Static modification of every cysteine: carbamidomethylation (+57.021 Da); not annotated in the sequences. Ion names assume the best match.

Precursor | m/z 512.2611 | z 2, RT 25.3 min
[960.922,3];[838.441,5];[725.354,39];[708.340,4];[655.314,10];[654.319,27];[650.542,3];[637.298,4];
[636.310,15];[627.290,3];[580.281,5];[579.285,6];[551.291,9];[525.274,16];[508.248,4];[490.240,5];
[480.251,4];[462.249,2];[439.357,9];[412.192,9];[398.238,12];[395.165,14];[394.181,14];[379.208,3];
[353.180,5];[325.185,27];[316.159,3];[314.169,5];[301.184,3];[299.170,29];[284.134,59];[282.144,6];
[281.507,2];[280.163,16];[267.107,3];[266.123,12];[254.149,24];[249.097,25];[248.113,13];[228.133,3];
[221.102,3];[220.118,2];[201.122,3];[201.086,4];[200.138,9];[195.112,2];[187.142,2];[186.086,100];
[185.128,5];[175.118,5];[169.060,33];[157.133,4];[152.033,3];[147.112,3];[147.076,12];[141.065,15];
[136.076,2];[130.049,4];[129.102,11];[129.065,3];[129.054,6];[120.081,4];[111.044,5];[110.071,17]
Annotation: 147.076 is y1, 284.134 is y2, 412.192 is y3, 525.274 is y4, 654.319 is y5, 725.354 is y6, 838.441 is y7, 186.086 is b2, 299.170 is b3, 129.065 is y1-H2O, 130.049 is y1-NH3, 266.123 is y2-H2O, 267.107 is y2-NH3, 394.181 is y3-H2O, 395.165 is y3-NH3, 508.248 is y4-NH3, 636.310 is y5-H2O, 169.060 is b2-NH3, 282.144 is b3-NH3, 353.180 is b4-NH3, 157.133 is int. LA-CO, 185.128 is int. LA, 200.138 is int. NL-CO, 201.086 is int. AE, 228.133 is int. NL, 314.169 is int. LAE, 379.208 is int. IQH, 110.071 is imm. H
Suggested sequence: ANLAEIQHQ (prob. 0.99)
Mods: none
Formula: C43H70N14O15
Intensity explained: 64%
From protein: RIB43A-like with coiled-coils protein 1 (RIBC1, Q8N443)
Protein positions: 239-247
Taxon: Homo sapiens
Measured neutral mass: 1022.508 Da

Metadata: The specimen is from Homo sapiens. Spectra were acquired by HCD fragmentation.